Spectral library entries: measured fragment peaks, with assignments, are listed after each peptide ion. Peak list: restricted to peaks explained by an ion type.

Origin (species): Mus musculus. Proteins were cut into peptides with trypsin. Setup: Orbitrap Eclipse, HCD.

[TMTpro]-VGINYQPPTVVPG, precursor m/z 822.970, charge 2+
136.076  11 "immonium Y";
173.092  32 "y2";
278.151  22 "internal-PPT-H2O";
296.161  14 "internal-PPT";
305.215  6 "cleaved tag";
376.289  6 "a1";
395.230  30 "internal-PPTV";
404.283  18 "b1";
461.305  14 "b2";
494.298  31 "internal-PPTVV";
546.394  6 "a3";
574.389  21 "b3";
666.384  6 "y7";
688.432  45 "b4";
851.495  39 "b5";
951.559  19 "a6";
962.527  7 "b6-NH3";
979.554  100 "b6"
P(correct): 0.99

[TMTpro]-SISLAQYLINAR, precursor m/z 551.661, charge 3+
136.076  27 "immonium Y";
175.119  12 "y1";
200.103  10 "internal-AQ";
246.156  6 "y2";
305.215  6 "cleaved tag";
343.173  10 "y3-NH3";
360.199  19 "y3";
392.247  18 "b1";
473.283  62 "y4";
505.331  24 "b2";
574.353  69 "b3-H2O";
586.368  68 "y5";
592.363  100 "b3";
677.453  11 "a4";
687.437  18 "b4-H2O";
705.447  72 "b4";
749.431  93 "y6";
776.484  42 "b5";
860.463  26 "y7-NH3";
877.489  50 "y7";
904.543  30 "b6";
931.500  8 "y8-NH3";
948.527  23 "y8"
P(correct): 0.99